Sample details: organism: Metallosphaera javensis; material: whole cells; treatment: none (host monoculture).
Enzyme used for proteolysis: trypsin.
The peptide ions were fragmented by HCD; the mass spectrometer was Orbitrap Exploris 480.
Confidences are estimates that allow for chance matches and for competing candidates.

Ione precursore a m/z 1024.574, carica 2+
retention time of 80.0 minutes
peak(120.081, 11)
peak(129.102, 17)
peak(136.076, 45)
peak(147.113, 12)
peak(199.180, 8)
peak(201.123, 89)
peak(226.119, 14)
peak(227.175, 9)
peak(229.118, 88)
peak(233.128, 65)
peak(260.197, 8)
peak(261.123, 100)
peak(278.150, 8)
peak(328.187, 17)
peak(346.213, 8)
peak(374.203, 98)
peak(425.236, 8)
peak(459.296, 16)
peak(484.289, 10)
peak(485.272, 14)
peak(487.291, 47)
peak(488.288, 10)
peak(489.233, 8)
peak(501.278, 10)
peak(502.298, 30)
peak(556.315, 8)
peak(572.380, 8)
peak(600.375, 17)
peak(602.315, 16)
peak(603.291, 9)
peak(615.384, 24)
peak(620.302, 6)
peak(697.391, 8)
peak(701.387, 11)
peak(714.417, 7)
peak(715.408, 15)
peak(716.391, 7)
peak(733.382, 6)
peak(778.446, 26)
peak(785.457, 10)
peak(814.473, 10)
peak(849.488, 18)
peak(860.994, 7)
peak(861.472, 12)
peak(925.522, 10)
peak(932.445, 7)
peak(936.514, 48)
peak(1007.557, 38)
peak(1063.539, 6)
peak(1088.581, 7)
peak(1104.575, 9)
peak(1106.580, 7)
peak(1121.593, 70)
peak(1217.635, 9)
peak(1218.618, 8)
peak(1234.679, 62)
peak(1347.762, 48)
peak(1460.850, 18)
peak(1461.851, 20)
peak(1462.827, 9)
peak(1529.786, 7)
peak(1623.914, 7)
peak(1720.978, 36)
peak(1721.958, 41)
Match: DIVPYLLLNASAYIQNLK (0.99)
Modifications: none
Formula: C96H154N22O27
Calculated mass: 2047.1354 Da
Explained intensity: 72%
Backbone bonds with an ion: 15 of 17
Peaks accounted for:
129.102  y1-H2O
136.076  Y immonium
147.113  y1
199.180  LL-CO internal
201.123  a2
227.175  LL internal
229.118  b2
233.128  PY-CO internal
260.197  y2
261.123  PY internal
328.187  b3
425.236  b4
484.289  y4-H2O
485.272  y4-NH3
487.291  PYLL internal
502.298  y4
600.375  PYLLL internal
615.384  y5
701.387  b6
714.417  PYLLLN internal
778.446  y6
814.473  b7
849.488  y7
860.994  y15^2
936.514  y8
1007.557  y9
1104.575  y10-NH3
1121.593  y10
1234.679  y11
1347.762  y12
1460.850  y13
1461.851  y13+i
1623.914  y14
1720.978  y15